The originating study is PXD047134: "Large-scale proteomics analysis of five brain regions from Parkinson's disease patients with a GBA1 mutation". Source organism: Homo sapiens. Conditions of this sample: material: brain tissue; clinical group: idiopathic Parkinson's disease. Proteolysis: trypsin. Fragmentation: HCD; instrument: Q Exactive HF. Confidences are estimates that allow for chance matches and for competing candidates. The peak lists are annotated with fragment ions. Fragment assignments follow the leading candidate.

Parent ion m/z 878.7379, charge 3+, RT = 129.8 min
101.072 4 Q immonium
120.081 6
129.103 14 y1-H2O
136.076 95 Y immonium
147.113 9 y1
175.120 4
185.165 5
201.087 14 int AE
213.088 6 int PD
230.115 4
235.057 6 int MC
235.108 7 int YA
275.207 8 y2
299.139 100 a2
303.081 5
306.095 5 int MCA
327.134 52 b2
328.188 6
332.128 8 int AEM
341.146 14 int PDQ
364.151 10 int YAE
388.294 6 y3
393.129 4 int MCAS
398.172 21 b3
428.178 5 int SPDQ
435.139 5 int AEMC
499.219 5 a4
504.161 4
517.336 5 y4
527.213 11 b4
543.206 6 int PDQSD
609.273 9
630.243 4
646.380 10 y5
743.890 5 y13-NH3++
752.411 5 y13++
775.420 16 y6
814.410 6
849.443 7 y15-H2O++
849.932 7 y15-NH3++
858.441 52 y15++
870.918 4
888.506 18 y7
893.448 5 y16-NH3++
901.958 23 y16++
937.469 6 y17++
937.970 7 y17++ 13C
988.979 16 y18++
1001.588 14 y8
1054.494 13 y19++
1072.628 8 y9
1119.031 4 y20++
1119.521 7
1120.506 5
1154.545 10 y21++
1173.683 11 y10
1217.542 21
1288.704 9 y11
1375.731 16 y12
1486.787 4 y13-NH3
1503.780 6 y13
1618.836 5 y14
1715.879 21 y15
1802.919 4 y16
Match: YYAEMCASPDQSDTALLEEELKK
Est. probability: 0.99
Mods: none | Formula: C113H176N26O42S2 | Calculated mass: 2633.1877 Da | Precursor mass error: +1.6 ppm | Share of listed intensity explained: 89% | Protein match: Glucose 1,6-bisphosphate synthase (PGM2L1, Q6PCE3) | Position in protein: 578-600 | Organism: Homo sapiens | Measured neutral mass: 2633.192 Da